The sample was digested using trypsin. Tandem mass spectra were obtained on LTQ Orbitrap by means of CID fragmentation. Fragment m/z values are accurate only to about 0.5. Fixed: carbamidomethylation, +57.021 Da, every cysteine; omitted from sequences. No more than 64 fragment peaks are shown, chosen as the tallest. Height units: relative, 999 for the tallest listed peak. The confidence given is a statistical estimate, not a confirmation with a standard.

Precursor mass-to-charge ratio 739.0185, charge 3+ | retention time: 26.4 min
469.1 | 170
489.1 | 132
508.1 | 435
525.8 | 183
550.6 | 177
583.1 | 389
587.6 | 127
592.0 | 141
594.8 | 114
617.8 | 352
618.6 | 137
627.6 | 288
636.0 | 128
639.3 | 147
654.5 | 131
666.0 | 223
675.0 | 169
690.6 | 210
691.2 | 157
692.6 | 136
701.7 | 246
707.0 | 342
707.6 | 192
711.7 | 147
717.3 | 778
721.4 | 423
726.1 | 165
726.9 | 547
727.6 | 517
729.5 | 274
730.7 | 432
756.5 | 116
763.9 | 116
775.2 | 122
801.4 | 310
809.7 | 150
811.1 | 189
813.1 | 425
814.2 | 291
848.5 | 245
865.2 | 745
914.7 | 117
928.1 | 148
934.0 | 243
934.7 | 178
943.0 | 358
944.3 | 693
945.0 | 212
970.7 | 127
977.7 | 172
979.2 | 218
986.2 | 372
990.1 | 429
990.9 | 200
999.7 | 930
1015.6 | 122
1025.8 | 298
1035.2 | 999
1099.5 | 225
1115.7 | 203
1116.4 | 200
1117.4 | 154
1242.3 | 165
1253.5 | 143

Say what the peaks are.
b4-18 469.1, y9^2+ 508.1, b11^2+ 636.0, y6 666.0, b12^2+ 701.7, b13^2+ 775.2, y14^2+ 801.4, y7 813.1, y15^2+ 865.2, y16^2+ 914.7, b16^2+ 943.0, y8 944.3, y17^2+ 979.2, b8 986.2, b17^2+ 999.7, b18^2+ 1035.2, b9 1099.5, y10 1116.4, y10 isotope 1117.4

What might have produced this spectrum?
EEEVQKENLTAMM(+15.99)DGYIAK
How sure: 98%

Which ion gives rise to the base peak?
mz=1035.2; ion=b18^2+; description=the first 18 residues (EEEVQKENLTAMMDGYIA), charge 2+

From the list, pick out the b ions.
b8, b9, b11, b12, b13, b16, b17 and b18.

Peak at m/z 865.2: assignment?
The identity of the m/z 865.2 peak is y15^2+: the last 15 residues (QKENLTAMMDGYIAK), charge 2+.

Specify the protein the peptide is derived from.
Formate acetyltransferase (C8U37_10827, A0A2T5IKY9), residues 665 to 683.